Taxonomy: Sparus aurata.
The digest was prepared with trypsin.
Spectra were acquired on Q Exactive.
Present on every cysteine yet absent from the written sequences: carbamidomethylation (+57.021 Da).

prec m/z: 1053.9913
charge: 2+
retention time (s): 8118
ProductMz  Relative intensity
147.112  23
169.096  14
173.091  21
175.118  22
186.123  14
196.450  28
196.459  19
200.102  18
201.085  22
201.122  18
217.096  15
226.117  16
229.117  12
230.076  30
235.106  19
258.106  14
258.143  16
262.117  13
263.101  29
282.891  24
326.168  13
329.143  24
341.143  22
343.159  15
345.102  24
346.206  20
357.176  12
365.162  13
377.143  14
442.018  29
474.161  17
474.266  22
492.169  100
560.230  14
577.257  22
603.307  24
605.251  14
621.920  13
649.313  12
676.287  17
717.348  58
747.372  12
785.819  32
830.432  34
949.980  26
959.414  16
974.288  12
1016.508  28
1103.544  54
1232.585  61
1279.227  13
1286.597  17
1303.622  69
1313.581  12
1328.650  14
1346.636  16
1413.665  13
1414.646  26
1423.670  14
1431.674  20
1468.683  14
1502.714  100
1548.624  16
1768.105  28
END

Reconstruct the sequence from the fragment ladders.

Precursor m/z = 1053.9913, charge = 2+, neutral mass = 2105.968 Da.

y series (read from the C-terminus; start 19.018, water plus a proton):
y1 147.112: +128.094 = K
y3 346.206: +199.094 = a gap consistent with A + Q
y4 474.266: +128.060 = Q
y5 603.307: +129.041 = E
y6 717.348: +114.041 = N
y7 830.432: +113.084 = L/I
y8 1016.508: +186.076 = W
y9 1103.544: +87.036 = S
y10 1232.585: +129.041 = E
y11 1303.622: +71.037 = A
y12 1431.674: +128.052 = Q
y13 1502.714: +71.040 = A
From: last y ion; to: whole peptide (MH+); difference: 604.26 = a gap that this step does not resolve

b ions read from the N-terminal end; the starting point is a proton (1.007):
b2 263.101: +262.094 = a gap consistent with D + F, or M + M
b3 377.143: +114.042 = N
b4 492.169: +115.026 = D
b5 605.251: +113.082 = L/I
b6 676.287: +71.036 = A

Putting the steps together: {262.094}NDLAQAESWLNEQ{199.094}K. This is not a full sequence. I and L are not distinguished.

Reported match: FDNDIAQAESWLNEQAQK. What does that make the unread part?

262.094: FD, 262.095 by calculation
199.094: AQ, 199.096 by calculation
Whole peptide: calculated 2105.965 Da, measured 2105.968.

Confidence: 0.99
Matched peaks: 147.112 [y1], 173.091 [int. AE-28], 200.102 [int. AQ], 201.085 [int. AE], 201.122 [int. DI-28], 229.117 [int. DI], 230.076 [int. DN], 235.106 [a2], 258.106 [int. EQ], 258.143 [y2-17], 263.101 [b2], 329.143 [int. QAE], 343.159 [int. NDI], 345.102 [int. DND], 346.206 [y3], 357.176 [int. LNE], 377.143 [b3], 474.161 [b4-18], 474.266 [y4], 492.169 [b4], 577.257 [a5], 603.307 [y5], 605.251 [b5], 676.287 [b6], 717.348 [y6], 830.432 [y7], 1016.508 [y8], 1103.544 [y9], 1232.585 [y10], 1286.597 [y11-17], 1303.622 [y11], 1413.665 [y12-18], 1414.646 [y12-17], 1431.674 [y12], 1502.714 [y13]